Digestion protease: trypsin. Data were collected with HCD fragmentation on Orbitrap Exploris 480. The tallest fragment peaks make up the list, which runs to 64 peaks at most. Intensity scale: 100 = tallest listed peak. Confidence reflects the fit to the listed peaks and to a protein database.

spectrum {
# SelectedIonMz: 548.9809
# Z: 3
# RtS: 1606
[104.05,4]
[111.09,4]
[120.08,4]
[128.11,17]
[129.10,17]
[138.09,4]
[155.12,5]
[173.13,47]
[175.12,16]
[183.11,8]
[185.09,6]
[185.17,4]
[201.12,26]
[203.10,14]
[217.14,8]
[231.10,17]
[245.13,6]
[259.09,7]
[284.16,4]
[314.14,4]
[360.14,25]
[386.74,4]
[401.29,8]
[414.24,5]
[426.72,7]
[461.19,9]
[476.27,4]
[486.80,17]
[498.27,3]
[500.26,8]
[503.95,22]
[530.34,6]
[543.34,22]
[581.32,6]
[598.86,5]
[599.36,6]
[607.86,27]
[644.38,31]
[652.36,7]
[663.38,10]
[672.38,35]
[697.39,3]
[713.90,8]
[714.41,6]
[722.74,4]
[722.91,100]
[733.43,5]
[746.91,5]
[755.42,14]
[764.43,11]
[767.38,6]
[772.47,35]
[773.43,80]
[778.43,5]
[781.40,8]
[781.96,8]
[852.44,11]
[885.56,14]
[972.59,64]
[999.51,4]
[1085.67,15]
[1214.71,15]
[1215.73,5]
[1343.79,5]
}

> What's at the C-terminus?
Arginine [R].

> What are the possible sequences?
1) VTTEEISLKNELIR [0.99]

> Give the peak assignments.
| m/z | ion |
|---|---|
| 173.13 | a(2) |
| 175.12 | y(1) |
| 183.11 | b(2)-H2O |
| 185.09 | internal TT-H2O |
| 201.12 | b(2) |
| 203.10 | internal TT |
| 231.10 | internal TE |
| 259.09 | internal EE |
| 284.16 | b(3)-H2O |
| 360.14 | internal TEE |
| 386.74 | y(6)++ |
| 401.29 | y(3) |
| 461.19 | internal TTEE |
| 486.80 | y(8)++ |
| 530.34 | y(4) |
| 543.34 | y(9)++ |
| 598.86 | y(10)-H2O++ |
| 599.36 | y(10)-H2O++ M+1 |
| 607.86 | y(10)++ |
| 644.38 | y(5) |
| 663.38 | y(11)-H2O++ |
| 672.38 | y(11)++ |
| 713.90 | y(12)-H2O++ |
| 722.91 | y(12)++ |
| 764.43 | y(13)-H2O++ |
| 772.47 | y(6) |
| 773.43 | y(13)++ |
| 885.56 | y(7) |
| 972.59 | y(8) |
| 1085.67 | y(9) |
| 1214.71 | y(10) |

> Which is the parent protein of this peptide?
Orotate phosphoribosyltransferase (pyrE, Q6LX60, Methanococcus maripaludis), residues 2 to 15.

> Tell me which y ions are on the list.
y1, y3, y4, y5, y6, y7, y8, y9, y10, y11, y12 and y13.

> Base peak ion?
m/z 722.91 is due to y(12)++, that is, the last 12 residues (TEEISLKNELIR), charge 2+.

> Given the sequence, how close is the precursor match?
The theoretical value, m/z 548.9771, yields a relative error of +7.0 ppm.